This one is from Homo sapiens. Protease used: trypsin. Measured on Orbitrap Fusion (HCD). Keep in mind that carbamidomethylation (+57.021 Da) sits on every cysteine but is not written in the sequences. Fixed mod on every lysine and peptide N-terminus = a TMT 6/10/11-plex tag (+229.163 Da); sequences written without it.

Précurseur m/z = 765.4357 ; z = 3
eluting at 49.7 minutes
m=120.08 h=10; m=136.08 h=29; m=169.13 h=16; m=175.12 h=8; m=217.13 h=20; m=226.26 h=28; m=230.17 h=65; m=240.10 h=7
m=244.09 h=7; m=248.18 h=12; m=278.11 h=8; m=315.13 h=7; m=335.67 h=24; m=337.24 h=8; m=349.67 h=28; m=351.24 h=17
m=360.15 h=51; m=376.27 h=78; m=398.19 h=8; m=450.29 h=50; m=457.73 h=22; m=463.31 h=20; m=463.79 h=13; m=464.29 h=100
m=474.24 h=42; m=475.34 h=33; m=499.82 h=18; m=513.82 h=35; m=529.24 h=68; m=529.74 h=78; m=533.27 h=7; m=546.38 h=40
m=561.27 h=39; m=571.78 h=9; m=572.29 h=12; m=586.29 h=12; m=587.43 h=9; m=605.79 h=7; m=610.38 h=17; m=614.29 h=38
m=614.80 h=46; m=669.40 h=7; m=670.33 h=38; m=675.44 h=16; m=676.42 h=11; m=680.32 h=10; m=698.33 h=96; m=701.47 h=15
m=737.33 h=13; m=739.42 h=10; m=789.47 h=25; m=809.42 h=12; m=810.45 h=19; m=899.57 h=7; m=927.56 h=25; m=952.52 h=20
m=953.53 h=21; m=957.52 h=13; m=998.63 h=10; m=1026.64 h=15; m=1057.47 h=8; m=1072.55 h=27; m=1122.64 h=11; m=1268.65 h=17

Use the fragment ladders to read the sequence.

Precursor m/z 765.4357 at 3+ works out to 2293.285 Da neutral mass.

From a start of water plus a proton (19.018), the y ions read from the C-terminal end:
y1 376.27: +357.25 = K(+229.16)
y2 463.31: +87.04 = S
y3 610.38: +147.07 = F
y4 739.42: +129.04 = E
y5 810.45: +71.03 = A
y6 957.52: +147.07 = F
y7 1072.55: +115.03 = maybe D
Step from the last y ion to MH+: 1221.74 = an open gap

Reading the b ions from the N-terminus, with a proton (1.007) as the start:
b1 587.43: +586.42 = K(+229.16) with the terminal +229.16
b2 701.47: +114.04 = N
b4 927.56: +226.09 = tentatively E + P, order unknown
b5 1026.64: +99.08 = V

The complement of y 1072.55 lies 196.11 from b 1026.64: tentatively P + V, order unknown

Partial sequence: KN[226.09]V[196.11][115.03]FAEFSK.

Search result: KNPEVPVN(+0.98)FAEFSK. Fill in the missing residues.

The gap of 226.09 is PE, calculated 226.095.
The gap of 196.11 is PV, calculated 196.121.
The gap of 115.03 is N(+0.98), calculated 115.027.
The peptide's calculated mass is 2293.293 Da.

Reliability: 99%
Labelled peaks: {"b4^2+": 464.29, "y1": 376.27, "intact tag": 230.17, "b5^2+": 513.82, "y7": 1072.55, "b4": 927.56, "y2": 463.31, "y5": 810.45, "y3": 610.38, "b2^2+": 351.24, "b5": 1026.64, "b2": 701.47, "y6": 957.52, "immonium F": 120.08, "a5": 998.63, "y4": 739.42, "b1": 587.43, "b8^2+": 669.40, "a4": 899.57}